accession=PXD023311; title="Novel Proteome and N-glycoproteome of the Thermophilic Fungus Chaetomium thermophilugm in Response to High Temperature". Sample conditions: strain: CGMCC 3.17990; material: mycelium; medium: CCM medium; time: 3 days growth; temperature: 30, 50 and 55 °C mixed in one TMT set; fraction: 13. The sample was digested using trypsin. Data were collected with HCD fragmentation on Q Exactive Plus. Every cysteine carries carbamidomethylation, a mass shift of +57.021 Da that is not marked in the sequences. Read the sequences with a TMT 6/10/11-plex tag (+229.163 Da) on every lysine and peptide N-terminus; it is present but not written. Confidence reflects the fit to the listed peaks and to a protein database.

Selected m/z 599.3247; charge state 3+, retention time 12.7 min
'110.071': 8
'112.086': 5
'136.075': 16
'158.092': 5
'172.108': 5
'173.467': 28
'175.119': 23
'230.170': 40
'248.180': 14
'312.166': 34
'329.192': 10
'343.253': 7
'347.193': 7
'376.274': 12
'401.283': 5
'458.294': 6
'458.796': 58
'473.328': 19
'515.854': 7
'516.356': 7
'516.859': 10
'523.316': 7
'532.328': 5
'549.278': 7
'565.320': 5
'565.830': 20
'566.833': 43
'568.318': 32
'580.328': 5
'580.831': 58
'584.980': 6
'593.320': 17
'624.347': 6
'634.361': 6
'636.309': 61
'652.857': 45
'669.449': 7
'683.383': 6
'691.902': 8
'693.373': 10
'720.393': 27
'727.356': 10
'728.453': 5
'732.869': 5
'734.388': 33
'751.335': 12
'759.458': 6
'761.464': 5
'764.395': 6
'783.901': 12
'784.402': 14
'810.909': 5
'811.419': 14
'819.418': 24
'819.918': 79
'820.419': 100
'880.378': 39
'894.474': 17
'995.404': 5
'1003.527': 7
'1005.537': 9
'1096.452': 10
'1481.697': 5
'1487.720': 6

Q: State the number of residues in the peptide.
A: Residue count: 12.

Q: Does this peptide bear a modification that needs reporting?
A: No.

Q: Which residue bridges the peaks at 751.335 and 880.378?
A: The distance between the peaks is 129.043, which fits the residue mass of glutamate (E), 129.043.

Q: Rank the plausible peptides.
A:
- LKTDEDSGYPGR	firm

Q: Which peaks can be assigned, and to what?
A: y(6) (636.309); b(4)(2+) (458.796); b(6)(2+) (580.831); b(8)(2+) (652.857); whole tag (230.170); y(8) (880.378); y(3)-NH3 (312.166); b(9)(2+) (734.388); y(1) (175.119); p-H2O(3+) (593.320); imm. Y (136.075); b(11)(2+) (811.419); y(7) (751.335); y(10) (1096.452); y(11)(2+) (727.356); y(3) (329.192); b(1) (343.253); b(5)(2+) (523.316); y(5) (549.278); b(7)(2+) (624.347); b(3)(2+) (401.283); imm. R-NH3 (112.086); y(1)-NH3 (158.092); y(9) (995.404)

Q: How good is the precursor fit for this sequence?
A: The theoretical m/z is 599.3245, which gives an error of +0.3 ppm.

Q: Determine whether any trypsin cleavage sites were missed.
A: Cleavage was missed after K2, for a total of 1.